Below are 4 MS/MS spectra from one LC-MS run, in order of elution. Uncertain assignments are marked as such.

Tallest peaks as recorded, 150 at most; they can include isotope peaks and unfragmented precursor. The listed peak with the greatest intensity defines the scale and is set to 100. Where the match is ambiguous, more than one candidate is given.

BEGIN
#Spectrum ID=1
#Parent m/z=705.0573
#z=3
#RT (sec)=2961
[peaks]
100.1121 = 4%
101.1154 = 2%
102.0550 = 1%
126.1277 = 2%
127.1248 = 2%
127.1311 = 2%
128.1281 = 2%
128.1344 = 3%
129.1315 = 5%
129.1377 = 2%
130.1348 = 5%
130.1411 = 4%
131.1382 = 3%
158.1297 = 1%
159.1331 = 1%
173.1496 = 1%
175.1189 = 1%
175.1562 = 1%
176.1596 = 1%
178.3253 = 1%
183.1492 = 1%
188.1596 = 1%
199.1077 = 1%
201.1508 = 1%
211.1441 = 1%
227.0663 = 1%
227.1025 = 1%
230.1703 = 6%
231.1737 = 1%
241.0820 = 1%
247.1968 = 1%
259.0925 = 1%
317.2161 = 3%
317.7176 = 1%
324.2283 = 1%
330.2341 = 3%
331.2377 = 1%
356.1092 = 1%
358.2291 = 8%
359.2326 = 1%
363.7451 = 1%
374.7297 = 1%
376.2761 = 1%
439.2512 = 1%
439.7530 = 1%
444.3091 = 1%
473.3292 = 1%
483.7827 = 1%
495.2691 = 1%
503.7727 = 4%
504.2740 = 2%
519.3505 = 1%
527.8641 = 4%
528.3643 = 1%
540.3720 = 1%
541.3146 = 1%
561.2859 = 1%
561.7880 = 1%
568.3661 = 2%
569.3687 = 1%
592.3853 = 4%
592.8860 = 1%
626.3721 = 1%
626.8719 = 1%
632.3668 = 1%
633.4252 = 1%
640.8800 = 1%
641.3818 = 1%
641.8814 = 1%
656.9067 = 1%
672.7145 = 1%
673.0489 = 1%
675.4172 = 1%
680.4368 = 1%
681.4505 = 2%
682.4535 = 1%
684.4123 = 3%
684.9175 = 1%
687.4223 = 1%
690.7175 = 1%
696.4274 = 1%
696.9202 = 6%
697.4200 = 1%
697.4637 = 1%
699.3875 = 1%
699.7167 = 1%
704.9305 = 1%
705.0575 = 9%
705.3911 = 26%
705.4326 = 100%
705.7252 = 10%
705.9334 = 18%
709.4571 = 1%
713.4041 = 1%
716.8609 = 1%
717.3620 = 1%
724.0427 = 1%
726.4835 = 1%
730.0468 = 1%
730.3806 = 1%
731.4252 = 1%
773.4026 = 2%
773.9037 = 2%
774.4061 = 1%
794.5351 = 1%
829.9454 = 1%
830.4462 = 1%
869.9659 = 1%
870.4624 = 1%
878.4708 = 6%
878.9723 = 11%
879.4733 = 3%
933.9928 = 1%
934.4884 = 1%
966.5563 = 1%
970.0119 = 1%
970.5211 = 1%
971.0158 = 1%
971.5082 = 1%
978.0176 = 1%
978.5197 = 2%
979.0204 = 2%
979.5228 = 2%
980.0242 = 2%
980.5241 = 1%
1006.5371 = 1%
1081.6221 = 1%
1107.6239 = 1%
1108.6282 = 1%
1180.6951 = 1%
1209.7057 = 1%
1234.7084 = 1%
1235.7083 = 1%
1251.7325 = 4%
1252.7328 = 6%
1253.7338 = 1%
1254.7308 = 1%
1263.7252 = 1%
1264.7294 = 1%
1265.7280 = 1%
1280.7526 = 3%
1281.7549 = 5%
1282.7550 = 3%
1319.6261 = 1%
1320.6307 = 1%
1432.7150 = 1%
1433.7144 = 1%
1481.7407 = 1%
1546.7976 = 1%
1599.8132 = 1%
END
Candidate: (tmt)-QPLLLS(-h2o)EDEEDTK(tmt)R - 75%; alternatively (tmt)-QPLLLSE(-h2o)DEEDTK(tmt)R - 10%
Ions assigned (best match):
imm(E)	102.06
tag reporter	126.13
tag reporter	127.12
tag reporter	127.13
tag reporter	128.13
tag reporter	128.13
tag reporter	129.13
tag reporter	129.14
tag reporter	130.13
tag reporter	130.14
tag reporter	131.14
y1	175.12
intact tag	230.17
intact tag isotope	231.17
y3^2+	317.22
y3^2+ isotope	317.72
PLL internal	324.23
a1	330.23
a1 isotope	331.24
b1	358.23
b1 isotope	359.23
y4^2+	374.73
y5^2+	439.25
y5^2+ isotope	439.75
y6^2+	503.77
y6^2+ isotope	504.27
a3	540.37
y7^2+	561.29
y7^2+ isotope	561.79
b3	568.37
b3 isotope	569.37
y3	633.43
b4	681.45
b4 isotope	682.45
precursor-17^3+	699.39
precursor-17^3+ isotope	699.72
precursor^3+	705.06
y10^2+	716.86
y10^2+ isotope	717.36
y4-17	731.43
y11^2+	773.40
y11^2+ isotope	773.90
y11^2+ 2nd isotope	774.41
b5	794.54
y12^2+	829.95
y12^2+ isotope	830.45
y13^2+	878.47
y13^2+ isotope	878.97
y13^2+ 2nd isotope	879.47
y6	1006.54
b8	1107.62
b8 isotope	1108.63
y9	1319.63
y9 isotope	1320.63
y10	1432.72
y10 isotope	1433.71

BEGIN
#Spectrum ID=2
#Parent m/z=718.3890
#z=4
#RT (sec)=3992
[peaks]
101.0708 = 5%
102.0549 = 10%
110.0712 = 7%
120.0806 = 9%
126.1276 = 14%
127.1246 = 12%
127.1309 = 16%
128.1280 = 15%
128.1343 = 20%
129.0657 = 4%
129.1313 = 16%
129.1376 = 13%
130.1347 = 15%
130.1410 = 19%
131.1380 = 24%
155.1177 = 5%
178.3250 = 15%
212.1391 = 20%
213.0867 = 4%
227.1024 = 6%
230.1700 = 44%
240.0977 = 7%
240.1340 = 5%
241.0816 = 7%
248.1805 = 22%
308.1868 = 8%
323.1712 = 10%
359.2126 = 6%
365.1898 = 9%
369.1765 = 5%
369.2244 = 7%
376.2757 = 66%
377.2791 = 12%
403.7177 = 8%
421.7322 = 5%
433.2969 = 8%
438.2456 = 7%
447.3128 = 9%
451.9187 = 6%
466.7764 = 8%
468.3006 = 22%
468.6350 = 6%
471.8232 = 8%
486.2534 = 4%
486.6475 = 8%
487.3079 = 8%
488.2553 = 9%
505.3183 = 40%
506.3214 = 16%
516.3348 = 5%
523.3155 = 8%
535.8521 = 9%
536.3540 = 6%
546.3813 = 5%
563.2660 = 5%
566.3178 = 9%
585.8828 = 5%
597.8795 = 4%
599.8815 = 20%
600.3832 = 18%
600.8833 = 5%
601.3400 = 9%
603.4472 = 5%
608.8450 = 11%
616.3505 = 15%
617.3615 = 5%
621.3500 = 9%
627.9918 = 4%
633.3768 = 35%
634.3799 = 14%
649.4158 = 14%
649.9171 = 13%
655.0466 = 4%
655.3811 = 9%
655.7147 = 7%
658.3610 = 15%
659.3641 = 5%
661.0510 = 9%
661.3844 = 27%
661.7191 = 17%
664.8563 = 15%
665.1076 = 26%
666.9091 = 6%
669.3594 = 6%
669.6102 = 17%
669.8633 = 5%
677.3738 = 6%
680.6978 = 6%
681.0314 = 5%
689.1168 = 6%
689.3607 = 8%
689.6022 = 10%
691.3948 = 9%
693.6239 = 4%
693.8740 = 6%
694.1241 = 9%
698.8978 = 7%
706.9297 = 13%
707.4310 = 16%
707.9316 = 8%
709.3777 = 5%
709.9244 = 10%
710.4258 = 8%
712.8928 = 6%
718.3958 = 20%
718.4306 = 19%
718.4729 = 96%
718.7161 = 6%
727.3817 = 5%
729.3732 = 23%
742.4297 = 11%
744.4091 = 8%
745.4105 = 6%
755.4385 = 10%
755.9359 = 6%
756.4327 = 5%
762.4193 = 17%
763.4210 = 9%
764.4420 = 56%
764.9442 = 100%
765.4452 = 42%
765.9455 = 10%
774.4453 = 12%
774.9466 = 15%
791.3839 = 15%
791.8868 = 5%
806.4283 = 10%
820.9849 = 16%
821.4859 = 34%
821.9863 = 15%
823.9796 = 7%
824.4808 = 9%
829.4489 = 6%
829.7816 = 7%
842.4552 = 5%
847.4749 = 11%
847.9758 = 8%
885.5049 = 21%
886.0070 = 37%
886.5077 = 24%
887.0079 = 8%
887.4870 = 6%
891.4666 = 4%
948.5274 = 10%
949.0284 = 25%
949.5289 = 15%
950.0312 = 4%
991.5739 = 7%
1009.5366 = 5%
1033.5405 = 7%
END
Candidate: (tmt)-IK(tmt)LEQQVDDLEGS(ph)LEQEK(tmt) via the M+2 peak - 99%
Residues whose order the peaks leave open: I1-E4, G12-L14
Ions assigned:
imm(Q)	101.07
imm(E)	102.05
tag reporter	126.13
tag reporter	127.12
tag reporter	127.13
tag reporter	128.13
tag reporter	128.13
tag reporter	129.13
tag reporter	129.14
tag reporter	130.13
tag reporter	130.14
tag reporter	131.14
intact tag	230.17
y3-18^2+	308.19
y1	376.28
y1 isotope	377.28
b4^2+	471.82
y2-18	487.31
y2	505.32
y2 isotope	506.32
b5^2+	535.85
b5^2+ isotope	536.35
b6^2+	599.88
b6^2+ isotope	600.38
b6^2+ 2nd isotope	600.88
y3-17	616.35
y3	633.38
y3 isotope	634.38
b7^2+	649.42
b7^2+ isotope	649.92
b8^2+	706.93
b8^2+ isotope	707.43
b8^2+ 2nd isotope	707.93
y4-18	744.41
y4-18 isotope	745.41
b9-18^2+	755.44
b9-18^2+ isotope	755.94
b9-18^2+ 2nd isotope	756.43
y4	762.42
y4 isotope	763.42
b9^2+	764.44
b9^2+ isotope	764.94
b9^2+ 2nd isotope	765.45
b9^2+ 3rd isotope	765.95
b10^2+	820.98
b10^2+ isotope	821.49
b10^2+ 2nd isotope	821.99
b11^2+	885.50
b11^2+ isotope	886.01
b11^2+ 2nd isotope	886.51
b11^2+ 3rd isotope	887.01
b13-98^2+	948.53
b13-98^2+ isotope	949.03
b13-98^2+ 2nd isotope	949.53
b13-98^2+ 3rd isotope	950.03

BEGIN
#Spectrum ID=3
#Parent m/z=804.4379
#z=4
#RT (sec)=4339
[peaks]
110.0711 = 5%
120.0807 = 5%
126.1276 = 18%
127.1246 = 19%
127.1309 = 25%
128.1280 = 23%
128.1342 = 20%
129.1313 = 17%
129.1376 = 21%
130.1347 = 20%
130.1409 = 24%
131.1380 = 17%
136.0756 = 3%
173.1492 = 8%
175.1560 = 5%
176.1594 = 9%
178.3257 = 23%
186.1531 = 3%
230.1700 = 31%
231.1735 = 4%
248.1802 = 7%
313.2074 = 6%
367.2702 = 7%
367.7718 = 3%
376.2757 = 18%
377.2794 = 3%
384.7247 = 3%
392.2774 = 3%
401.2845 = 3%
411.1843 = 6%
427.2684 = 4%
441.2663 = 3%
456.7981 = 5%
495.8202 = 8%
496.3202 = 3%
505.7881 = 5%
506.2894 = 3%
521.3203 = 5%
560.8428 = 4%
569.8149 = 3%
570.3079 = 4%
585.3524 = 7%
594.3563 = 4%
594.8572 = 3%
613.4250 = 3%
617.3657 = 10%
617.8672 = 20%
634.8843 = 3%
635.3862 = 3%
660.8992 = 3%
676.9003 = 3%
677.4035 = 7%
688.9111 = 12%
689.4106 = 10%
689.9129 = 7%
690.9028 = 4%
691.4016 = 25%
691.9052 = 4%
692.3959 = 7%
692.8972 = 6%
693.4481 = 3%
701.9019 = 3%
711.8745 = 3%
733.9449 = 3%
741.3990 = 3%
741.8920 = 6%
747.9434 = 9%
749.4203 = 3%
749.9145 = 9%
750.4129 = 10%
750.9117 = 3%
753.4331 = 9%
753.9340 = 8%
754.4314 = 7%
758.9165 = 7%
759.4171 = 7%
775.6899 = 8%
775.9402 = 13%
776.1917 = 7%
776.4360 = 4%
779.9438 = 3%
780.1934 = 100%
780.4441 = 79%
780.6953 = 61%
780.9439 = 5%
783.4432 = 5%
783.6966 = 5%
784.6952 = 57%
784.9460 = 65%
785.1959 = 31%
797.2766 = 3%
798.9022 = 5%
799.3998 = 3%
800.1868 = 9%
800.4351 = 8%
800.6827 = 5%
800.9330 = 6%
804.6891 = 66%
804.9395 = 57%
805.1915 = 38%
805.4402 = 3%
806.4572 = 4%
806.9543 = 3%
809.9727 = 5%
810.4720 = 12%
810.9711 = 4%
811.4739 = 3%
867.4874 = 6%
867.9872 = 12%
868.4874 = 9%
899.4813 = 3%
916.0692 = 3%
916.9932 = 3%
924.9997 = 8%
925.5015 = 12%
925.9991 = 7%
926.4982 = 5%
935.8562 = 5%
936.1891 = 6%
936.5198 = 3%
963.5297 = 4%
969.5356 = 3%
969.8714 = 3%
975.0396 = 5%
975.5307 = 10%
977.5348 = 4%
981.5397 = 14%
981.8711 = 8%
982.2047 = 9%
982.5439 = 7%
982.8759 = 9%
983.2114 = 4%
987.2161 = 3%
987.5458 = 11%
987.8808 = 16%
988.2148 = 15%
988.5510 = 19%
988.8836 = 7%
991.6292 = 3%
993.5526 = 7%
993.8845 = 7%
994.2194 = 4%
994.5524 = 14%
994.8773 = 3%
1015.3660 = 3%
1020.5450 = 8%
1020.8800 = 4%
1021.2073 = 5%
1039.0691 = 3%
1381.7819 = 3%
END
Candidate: (tmt)-T(ph)K(tmt)LEQ(deam)QVDDLEGSLEQEK(tmt)K(tmt) - 85%; alternatively (tmt)-T(ph)K(tmt)LEQQ(deam)VDDLEGSLEQEK(tmt)K(tmt) - 5%
Residues whose order the peaks leave open: Q6-V7, G12-E15, Q16-E17
Ions assigned (best match):
tag reporter	126.13
tag reporter	127.12
tag reporter	127.13
tag reporter	128.13
tag reporter	128.13
tag reporter	129.13
tag reporter	129.14
tag reporter	130.13
tag reporter	130.14
tag reporter	131.14
intact tag	230.17
intact tag isotope	231.17
y2^2+	367.27
y2^2+ isotope	367.77
y1	376.28
y1 isotope	377.28
b2^2+	384.72
b3-98^2+	392.28
b1	411.18
b3^2+	441.27
b4-98^2+	456.80
y4^2+	495.82
y4^2+ isotope	496.32
b4^2+	505.79
b4^2+ isotope	506.29
b5-98^2+	521.32
b5^2+	570.31
b6-98^2+	585.35
b7-98^2+	634.88
b7-98^2+ isotope	635.39
y8^2+	688.91
y8^2+ isotope	689.41
y8^2+ 2nd isotope	689.91
b8-98^2+	692.40
b8-98^2+ isotope	692.90
b9-98^2+	749.91
b9-98^2+ isotope	750.41
b9-98^2+ 2nd isotope	750.91
y9^2+	753.43
y9^2+ isotope	753.93
y9^2+ 2nd isotope	754.43
precursor-98^4+	779.94
b9^2+	798.90
b9^2+ isotope	799.40
precursor-17^4+	800.19
precursor-17^4+ isotope	800.44
precursor-17^4+ 2nd isotope	800.68
precursor-17^4+ 3rd isotope	800.93
b10-98^2+	806.46
b10-98^2+ isotope	806.95
y10^2+	809.97
y11^2+	867.49
y11^2+ isotope	867.99
y11^2+ 2nd isotope	868.49
b12-98^2+	899.48
y12^2+	925.00
y12^2+ isotope	925.50
y12^2+ 2nd isotope	926.00
y12^2+ 3rd isotope	926.50

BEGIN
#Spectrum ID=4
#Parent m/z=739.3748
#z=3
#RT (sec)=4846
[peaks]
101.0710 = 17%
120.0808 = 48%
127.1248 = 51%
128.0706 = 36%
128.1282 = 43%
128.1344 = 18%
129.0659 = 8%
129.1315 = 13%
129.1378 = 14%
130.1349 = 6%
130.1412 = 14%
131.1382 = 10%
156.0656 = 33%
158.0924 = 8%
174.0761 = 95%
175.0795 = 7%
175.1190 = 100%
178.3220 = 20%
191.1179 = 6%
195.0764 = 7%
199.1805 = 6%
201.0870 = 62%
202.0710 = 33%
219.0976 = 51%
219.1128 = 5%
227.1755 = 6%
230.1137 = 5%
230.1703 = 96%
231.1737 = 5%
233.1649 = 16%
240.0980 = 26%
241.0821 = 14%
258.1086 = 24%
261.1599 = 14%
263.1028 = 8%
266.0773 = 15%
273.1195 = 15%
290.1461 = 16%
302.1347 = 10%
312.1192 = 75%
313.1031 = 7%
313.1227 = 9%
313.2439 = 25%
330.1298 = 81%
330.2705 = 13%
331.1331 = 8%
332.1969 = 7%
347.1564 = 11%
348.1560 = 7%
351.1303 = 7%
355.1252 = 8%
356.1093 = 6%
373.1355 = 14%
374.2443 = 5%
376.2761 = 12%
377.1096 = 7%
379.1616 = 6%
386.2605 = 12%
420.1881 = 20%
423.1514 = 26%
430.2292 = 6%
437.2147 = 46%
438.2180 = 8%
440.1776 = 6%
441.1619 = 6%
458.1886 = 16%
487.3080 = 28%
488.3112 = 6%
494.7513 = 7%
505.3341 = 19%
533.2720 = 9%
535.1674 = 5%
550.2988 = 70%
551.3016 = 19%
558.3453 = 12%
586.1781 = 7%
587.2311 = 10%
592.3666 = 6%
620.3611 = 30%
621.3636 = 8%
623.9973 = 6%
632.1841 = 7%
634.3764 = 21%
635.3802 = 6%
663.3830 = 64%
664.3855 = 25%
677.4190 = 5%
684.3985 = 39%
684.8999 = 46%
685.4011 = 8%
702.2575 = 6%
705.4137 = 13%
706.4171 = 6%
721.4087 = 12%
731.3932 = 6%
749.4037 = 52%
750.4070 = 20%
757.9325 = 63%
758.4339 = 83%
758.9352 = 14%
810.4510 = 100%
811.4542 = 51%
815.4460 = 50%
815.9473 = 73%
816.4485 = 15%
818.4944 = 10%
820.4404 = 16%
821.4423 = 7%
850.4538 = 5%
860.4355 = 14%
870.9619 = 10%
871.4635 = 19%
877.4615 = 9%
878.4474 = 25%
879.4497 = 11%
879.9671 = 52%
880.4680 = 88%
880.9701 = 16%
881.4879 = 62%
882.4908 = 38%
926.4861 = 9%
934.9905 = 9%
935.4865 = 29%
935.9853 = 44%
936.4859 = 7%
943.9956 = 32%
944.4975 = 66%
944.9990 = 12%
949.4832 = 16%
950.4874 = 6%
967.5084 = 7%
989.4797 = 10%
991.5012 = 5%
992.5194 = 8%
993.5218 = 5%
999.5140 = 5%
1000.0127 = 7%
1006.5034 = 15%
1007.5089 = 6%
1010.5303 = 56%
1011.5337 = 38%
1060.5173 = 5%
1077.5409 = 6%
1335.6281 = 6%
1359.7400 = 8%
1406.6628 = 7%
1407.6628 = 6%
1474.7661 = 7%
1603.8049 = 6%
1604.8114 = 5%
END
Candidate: (tmt)-EQQEDFK(lac)EAFLLFDR - 75%; alternatively something unlisted - 25%
Ions assigned:
imm(Q)	101.07
imm(F)	120.08
tag reporter	127.12
tag reporter	128.13
tag reporter	128.13
tag reporter	129.13
tag reporter	129.14
tag reporter	130.13
tag reporter	130.14
tag reporter	131.14
y1-17	158.09
y1	175.12
y3^2+	219.11
intact tag	230.17
intact tag isotope	231.17
y2-17	273.12
y2	290.15
y5^2+	332.20
EAF internal	348.16
QED-18 internal	355.13
QED internal	373.14
FLL internal	374.24
y3-17	420.19
y3	437.21
y3 isotope	438.22
y4-17	533.27
y4	550.30
y4 isotope	551.30
y5	663.38
y5 isotope	664.39
y6	810.45
y6 isotope	811.45
y7	881.49
y7 isotope	882.49
y8-18	992.52
y8-18 isotope	993.52
y8	1010.53
y8 isotope	1011.53
b8	1335.63
b9	1406.66
b9 isotope	1407.66

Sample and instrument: The specimen is from Mus musculus. Conditions of this sample: strain: C57BL/6J; material: quadriceps muscle; extract: TiO2 phosphopeptide enrichment (acetyl-lysine flow-through); sex: male; mixed groups: young, aged, aged + Corylin, pooled reference. Digested with trypsin. The instrument was Orbitrap Fusion Lumos.